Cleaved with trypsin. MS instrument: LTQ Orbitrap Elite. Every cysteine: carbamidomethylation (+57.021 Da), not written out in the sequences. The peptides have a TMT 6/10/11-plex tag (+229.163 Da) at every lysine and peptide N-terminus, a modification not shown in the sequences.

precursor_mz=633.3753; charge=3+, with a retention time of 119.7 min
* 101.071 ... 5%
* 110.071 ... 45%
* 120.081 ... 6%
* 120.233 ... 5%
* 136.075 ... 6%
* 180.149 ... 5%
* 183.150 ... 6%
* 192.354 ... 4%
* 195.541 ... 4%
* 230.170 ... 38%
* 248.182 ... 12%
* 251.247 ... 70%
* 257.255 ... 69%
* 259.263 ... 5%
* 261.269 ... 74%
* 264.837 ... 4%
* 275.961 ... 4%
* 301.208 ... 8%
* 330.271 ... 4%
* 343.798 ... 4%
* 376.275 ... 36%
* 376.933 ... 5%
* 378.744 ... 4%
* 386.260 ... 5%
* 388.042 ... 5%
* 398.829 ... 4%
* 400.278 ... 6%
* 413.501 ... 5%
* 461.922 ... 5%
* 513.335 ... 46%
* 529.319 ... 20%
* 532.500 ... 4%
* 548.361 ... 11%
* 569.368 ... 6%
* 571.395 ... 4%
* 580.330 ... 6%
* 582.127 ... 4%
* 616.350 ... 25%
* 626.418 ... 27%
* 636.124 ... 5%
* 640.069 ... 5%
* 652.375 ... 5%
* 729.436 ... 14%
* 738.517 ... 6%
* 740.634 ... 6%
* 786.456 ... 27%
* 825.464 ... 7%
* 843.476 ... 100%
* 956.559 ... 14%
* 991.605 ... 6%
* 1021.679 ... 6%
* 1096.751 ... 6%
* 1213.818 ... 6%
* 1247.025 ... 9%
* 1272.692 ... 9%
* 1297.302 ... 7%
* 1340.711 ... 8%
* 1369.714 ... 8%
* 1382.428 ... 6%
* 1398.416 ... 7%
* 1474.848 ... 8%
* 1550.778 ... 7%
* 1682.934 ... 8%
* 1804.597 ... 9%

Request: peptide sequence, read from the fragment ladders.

Precursor m/z 633.3753, charge 3+, neutral mass 1897.104 Da.

y series | from C-terminus | start H2O + H+ (19.018):
y1 376.275: +357.257 = K(+229.16)
y2 513.335: +137.060 = H
y3 626.418: +113.083 = L/I
Step from the last y ion to MH+: 1271.69 = residues left unassigned

b series, N-terminal end first, starting from the mass of a proton (1.007):
b1 301.208: +300.201 = A with the terminal +229.16
b2 400.278: +99.070 = V
b3 529.319: +129.041 = E
b4 616.350: +87.031 = S
b5 729.436: +113.086 = L/I
b6 786.456: +57.020 = G
b7 843.476: +57.020 = G
b8 956.559: +113.083 = L/I
b 1272.692: +316.133 = possibly C(+57.02) + R
Beyond the last b ion, up to the whole peptide (MH+, less water): 607.41 = residues left unassigned

What the steps support is AVESLGGL<gap 316.133>LHK; they leave the rest open. Leu and Ile weigh the same, so both are written L.

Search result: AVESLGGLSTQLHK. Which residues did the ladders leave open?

316.133 Da is STQ, whose residues add up to 316.138.
Total: 1897.104 Da calculated, 1897.104 Da from the precursor.

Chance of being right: 0.99
Peak identities: b7 at 843.476, y2 at 513.335, immonium H at 110.071, whole tag at 230.170, y1 at 376.275, b6 at 786.456, y3 at 626.418, b4 at 616.350, b3 at 529.319, b5 at 729.436, b8 at 956.559, b11 at 1272.692, b1 at 301.208, b7-H2O at 825.464, b2 at 400.278, immonium Q at 101.071